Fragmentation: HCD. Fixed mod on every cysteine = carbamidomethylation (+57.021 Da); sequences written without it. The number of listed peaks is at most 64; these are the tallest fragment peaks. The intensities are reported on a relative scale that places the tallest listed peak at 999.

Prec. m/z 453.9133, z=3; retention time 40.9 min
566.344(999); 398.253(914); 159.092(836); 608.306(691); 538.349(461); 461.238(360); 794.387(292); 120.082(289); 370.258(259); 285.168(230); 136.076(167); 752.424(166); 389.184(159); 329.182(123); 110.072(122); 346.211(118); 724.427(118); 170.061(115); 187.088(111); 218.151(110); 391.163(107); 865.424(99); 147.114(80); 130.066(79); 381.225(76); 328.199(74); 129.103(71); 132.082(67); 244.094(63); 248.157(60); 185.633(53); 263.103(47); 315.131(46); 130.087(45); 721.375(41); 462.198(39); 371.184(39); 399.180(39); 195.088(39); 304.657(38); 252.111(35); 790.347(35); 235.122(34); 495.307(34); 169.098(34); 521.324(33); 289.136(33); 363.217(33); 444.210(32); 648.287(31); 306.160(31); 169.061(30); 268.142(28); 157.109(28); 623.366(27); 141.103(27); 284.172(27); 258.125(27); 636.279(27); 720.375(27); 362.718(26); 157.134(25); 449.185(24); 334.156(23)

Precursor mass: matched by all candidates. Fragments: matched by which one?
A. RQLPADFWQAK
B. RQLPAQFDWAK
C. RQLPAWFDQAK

Choice C (RQLPAWFDQAK). Matches (b and y ions) = 10 for A, 9 for B and 14 for C.

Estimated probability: 0.99
What each peak is: y1 (147.114); y2 (218.151); y3 (346.211); y4 (461.238); y5 (608.306); y5++ (304.657); y6 (794.387); y7 (865.424); b2 (285.168); b3 (398.253); b4 (495.307); b4++ (248.157); b5 (566.344); b6 (752.424); y1-H2O (129.103); y1-NH3 (130.087); y3-H2O (328.199); y3-NH3 (329.182); y4-NH3 (444.210); y6-NH3++ (389.184); b2-NH3 (268.142); b3-NH3 (381.225); a3 (370.258); a5 (538.349); a6 (724.427); internal PA-CO (141.103); internal PA (169.098); internal DQ (244.094); internal AW (258.125); internal FD (263.103); internal WF-CO (306.160); internal DQA (315.131); internal WF (334.156); internal FDQ (391.163); internal WFD (449.185); internal FDQA (462.198); imm. F (120.082); imm. W (159.092)